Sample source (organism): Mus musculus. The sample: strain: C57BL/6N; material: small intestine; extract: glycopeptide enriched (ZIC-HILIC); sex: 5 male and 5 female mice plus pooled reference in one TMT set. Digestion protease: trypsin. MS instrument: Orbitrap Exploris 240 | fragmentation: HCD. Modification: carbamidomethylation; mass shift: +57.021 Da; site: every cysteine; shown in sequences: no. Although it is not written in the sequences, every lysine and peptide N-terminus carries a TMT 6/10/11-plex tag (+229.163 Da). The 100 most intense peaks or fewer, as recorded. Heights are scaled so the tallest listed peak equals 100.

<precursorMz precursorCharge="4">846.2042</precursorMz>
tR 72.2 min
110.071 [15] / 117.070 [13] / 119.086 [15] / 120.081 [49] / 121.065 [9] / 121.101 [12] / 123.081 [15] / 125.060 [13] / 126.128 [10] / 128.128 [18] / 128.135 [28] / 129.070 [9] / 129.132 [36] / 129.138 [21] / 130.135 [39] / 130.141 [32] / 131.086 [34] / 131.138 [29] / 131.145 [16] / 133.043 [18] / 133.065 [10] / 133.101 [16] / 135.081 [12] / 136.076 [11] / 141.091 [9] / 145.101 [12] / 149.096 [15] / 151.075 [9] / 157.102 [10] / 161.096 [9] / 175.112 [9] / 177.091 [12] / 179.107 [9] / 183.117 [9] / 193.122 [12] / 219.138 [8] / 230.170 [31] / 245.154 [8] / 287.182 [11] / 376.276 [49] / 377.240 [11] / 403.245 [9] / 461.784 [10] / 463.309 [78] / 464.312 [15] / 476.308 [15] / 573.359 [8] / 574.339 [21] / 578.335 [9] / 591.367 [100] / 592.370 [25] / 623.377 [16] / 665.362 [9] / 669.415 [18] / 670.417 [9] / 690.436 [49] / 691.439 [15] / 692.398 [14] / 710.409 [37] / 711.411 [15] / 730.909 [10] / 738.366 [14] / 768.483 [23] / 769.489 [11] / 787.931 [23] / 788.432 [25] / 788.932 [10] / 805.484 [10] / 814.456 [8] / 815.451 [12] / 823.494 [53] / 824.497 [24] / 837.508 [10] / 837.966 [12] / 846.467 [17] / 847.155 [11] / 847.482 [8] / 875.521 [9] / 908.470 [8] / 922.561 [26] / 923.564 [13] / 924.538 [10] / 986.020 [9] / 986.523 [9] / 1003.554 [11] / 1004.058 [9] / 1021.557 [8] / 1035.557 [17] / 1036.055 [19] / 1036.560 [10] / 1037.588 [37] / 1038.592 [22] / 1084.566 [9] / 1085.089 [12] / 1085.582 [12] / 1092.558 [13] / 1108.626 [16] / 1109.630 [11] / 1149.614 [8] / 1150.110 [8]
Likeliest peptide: GLNTFLHTSFINVVGVCSNPSGLCSDK
Reliability: 90%
Modified residues: only the fixed ones | Theoretical neutral mass: 3380.7263 Da | Precursor error: +18.1 ppm | Share of listed intensity explained: 29% | Protein match: Ear6 protein (Ear6, Q923L7) | Residues: 63-89 | Protein's organism: Mus musculus
Labelled peaks: 110.071 [immonium H]; 120.081 [immonium F]; 126.128 [tag reporter]; 128.128 [tag reporter]; 128.135 [tag reporter]; 129.132 [tag reporter]; 129.138 [tag reporter]; 130.135 [tag reporter]; 130.141 [tag reporter]; 131.138 [tag reporter]; 131.145 [tag reporter]; 133.043 [immonium C(cam)]; 230.170 [cleaved tag]; 376.276 [y(1)]; 578.335 [y(3)]; 665.362 [b(10)-H2O²⁺]; 730.909 [b(11)²⁺]; 738.366 [y(4)]; 787.931 [b(12)²⁺]; 788.432 [b(12)²⁺ 13C]; 788.932 [b(12)²⁺ 13C2]; 875.521 [b(6)]; 908.470 [y(6)]; 1092.558 [y(8)]